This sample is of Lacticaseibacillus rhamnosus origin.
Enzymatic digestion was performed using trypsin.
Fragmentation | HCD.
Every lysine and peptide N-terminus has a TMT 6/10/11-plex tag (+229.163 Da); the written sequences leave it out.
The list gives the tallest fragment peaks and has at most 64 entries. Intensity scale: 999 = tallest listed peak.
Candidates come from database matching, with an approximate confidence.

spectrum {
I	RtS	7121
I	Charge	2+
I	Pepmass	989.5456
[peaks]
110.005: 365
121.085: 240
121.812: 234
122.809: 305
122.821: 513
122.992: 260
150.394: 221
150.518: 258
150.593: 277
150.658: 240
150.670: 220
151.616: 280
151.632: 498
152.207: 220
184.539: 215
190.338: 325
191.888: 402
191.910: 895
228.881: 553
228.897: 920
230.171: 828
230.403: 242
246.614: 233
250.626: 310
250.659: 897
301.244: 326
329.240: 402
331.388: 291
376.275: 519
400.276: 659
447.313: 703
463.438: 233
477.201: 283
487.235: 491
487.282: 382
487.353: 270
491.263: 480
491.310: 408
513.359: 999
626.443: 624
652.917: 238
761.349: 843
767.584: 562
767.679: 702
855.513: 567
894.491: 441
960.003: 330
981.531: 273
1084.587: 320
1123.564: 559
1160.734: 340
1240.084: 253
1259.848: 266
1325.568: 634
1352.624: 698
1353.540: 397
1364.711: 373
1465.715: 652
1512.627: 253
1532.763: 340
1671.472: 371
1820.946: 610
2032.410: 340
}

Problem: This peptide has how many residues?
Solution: 16 residues in total.

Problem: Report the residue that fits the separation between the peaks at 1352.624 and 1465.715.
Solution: Taking the difference yields 113.091, in agreement with leucine or isoleucine (L/I), residue mass 113.084.

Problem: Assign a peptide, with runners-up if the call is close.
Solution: VAILGGDGGDAFNDAK 90%

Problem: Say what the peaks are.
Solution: cleaved tag (230.171), a1 (301.244), b1 (329.240), y1 (376.275), b2 (400.276), y2 (447.313), b3 (513.359), b4 (626.443), b7 (855.513), y6 (894.491), b10 (1084.587), y9 (1123.564), y12 (1352.624), y13 (1465.715)

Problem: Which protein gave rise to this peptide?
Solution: GTP cyclohydrolase 1 type 2 homolog (BWR10_07250, A0A5P5ZGE0), residues 177 to 192 (not unique: other genes encoding it, 3).

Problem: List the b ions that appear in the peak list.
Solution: b1, b2, b3, b4, b7 and b10.

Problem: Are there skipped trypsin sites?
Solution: No missed cleavages.